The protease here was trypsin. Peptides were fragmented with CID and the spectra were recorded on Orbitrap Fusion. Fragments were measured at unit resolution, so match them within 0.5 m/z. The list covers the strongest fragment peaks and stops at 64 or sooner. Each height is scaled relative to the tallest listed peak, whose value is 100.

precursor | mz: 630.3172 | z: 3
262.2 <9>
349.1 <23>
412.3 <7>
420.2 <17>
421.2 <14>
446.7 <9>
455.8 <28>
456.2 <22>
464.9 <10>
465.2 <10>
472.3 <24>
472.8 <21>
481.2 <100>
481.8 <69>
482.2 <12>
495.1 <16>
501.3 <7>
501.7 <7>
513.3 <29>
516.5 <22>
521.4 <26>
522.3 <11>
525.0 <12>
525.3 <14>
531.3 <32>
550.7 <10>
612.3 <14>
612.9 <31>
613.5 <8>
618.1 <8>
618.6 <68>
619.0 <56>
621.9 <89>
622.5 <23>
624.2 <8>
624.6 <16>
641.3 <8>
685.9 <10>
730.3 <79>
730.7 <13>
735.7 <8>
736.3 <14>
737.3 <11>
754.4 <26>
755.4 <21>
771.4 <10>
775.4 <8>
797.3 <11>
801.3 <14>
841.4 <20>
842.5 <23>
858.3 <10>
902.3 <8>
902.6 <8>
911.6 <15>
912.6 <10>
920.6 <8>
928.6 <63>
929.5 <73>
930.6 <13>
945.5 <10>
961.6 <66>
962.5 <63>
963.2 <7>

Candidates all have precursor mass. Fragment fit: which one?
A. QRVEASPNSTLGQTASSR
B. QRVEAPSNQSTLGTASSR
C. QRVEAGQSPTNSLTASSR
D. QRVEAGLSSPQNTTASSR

The peptide is QRVEAGLSSPQNTTASSR (D). Per candidate, the matched b and y ions number 9 for A, 8 for B, 10 for C and 20 for D.

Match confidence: secure
Explained peaks: 262.2 (y2) | 349.1 (y3) | 420.2 (y4) | 464.9 (b9(2+)) | 481.2 (y9(2+)) | 513.3 (b4 or b10(2+)) | 521.4 (y5) | 522.3 (y5 iso1) | 525.0 (y10(2+)) | 622.5 (y6) | 641.3 (b6) | 735.7 (b14(2+)) | 736.3 (y7) | 754.4 (b7) | 841.4 (b8) | 858.3 (b17(2+)) | 928.6 (b9) | 961.6 (y9)